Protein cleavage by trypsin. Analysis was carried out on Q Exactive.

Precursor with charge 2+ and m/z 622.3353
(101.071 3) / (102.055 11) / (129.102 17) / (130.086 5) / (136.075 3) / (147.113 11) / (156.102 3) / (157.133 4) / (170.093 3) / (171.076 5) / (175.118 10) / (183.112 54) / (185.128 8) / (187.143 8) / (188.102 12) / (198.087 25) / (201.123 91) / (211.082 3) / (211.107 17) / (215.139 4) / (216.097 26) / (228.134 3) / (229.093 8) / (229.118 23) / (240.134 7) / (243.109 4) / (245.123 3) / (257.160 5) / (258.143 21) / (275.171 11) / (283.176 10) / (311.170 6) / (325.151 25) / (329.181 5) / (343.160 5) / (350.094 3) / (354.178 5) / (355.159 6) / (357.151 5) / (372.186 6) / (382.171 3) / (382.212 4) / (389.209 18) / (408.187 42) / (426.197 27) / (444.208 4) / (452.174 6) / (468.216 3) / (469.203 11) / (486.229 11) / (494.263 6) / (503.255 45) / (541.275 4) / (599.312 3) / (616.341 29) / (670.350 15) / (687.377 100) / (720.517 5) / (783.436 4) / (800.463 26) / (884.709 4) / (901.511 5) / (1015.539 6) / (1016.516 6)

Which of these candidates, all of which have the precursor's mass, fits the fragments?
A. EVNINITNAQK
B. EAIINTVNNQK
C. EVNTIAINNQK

The peptide is EVNTIAINNQK (C). Matches among the b and y ions: 6 for A, 4 for B and 11 for C.

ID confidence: 0.99
Peak annotations: 687.377 -> y6 | 201.123 -> a2 | 503.255 -> y4 | 616.341 -> y5 | 426.197 -> b4-H2O | 216.097 -> internal NT | 800.463 -> y7 | 198.087 -> internal NT-H2O | 325.151 -> b3-H2O | 229.118 -> b2 | 258.143 -> y2-NH3 | 389.209 -> y3 | 211.107 -> b2-H2O | 129.102 -> y1-H2O | 670.350 -> y6-NH3 | 188.102 -> internal NT-CO | 275.171 -> y2 | 486.229 -> y4-NH3 | 102.055 -> a1 | 147.113 -> y1 | 229.093 -> internal NN | 187.143 -> internal TI-CO | 185.128 -> internal IA | 372.186 -> y3-NH3 | 311.170 -> internal NTI-H2O | 357.151 -> internal NNQ | 901.511 -> y8 | 130.086 -> y1-NH3 | 343.160 -> b3 | 257.160 -> y2-H2O | 329.181 -> internal NTI | 444.208 -> b4 | 215.139 -> internal TI | 157.133 -> internal IA-CO | 243.109 -> internal NQ | 783.436 -> y7-NH3 | 228.134 -> internal IN | 599.312 -> y5-NH3 | 101.071 -> Q immonium